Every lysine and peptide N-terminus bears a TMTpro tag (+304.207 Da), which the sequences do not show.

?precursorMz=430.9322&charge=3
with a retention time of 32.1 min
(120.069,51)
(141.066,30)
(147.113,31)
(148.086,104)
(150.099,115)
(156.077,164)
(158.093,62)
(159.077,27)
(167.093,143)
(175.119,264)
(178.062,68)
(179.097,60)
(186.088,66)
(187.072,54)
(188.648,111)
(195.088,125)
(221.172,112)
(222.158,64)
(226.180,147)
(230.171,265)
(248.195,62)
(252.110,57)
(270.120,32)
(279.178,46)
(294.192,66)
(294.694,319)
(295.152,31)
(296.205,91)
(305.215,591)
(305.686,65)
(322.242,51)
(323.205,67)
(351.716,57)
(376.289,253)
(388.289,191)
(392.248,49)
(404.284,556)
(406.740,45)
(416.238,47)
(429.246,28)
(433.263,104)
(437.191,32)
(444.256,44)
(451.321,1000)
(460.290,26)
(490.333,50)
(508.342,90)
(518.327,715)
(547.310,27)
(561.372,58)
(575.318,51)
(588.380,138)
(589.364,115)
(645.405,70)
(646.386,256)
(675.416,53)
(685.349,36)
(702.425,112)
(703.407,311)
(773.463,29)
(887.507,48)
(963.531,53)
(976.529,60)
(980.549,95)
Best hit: VNGAGHK (prob. 70%); else VNAGGHK (prob. 30%)
The order of two neighbouring residues is in doubt.
Marked peaks (top candidate):
167.093 → internal GH-CO
186.088 → internal GAG
195.088 → internal GH
294.694 → y2++
305.215 → whole tag
323.205 → y3++
376.289 → a1
404.284 → b1
444.256 → y6++
451.321 → y1
490.333 → a2
518.327 → b2
588.380 → y2
645.405 → y3
646.386 → b4
675.416 → a5
703.407 → b5
773.463 → y5
887.507 → y6

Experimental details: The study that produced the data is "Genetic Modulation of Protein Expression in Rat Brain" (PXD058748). In terms of species, the sample is from Rattus norvegicus. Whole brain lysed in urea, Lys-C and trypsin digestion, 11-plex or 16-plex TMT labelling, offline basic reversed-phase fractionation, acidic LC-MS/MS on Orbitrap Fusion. Sample conditions: material: whole brain. The digestion used trypsin. Data were collected with HCD fragmentation on Orbitrap Fusion.